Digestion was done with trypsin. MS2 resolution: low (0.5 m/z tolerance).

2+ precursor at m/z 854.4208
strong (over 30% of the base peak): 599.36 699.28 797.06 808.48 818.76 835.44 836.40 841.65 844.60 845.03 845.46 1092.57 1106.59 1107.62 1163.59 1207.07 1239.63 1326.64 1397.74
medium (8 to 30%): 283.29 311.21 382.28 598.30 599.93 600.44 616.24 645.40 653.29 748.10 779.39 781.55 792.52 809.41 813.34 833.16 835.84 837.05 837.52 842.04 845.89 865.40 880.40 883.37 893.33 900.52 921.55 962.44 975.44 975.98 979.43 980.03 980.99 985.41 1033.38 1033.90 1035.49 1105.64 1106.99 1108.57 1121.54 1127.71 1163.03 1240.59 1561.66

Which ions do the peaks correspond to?
y6 at 645.40; y7 at 808.48; y8 at 921.55; y9 at 1035.49; y10 at 1092.57; y11 at 1239.63; y12 at 1326.64; y13 at 1397.74; y13++ at 699.28; b2 at 311.21; b3 at 382.28; b5 at 616.24; b8 at 900.52; b14 at 1561.66; b5-H2O at 598.30; b8-NH3 at 883.37; a2 at 283.29; precursor-H2O++ at 845.03; y7 M+1 at 809.41; y11 M+1 at 1240.59

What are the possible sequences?
YFASFGNLYNAEAIK [secure, 99%]

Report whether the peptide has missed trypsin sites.
Count: 0.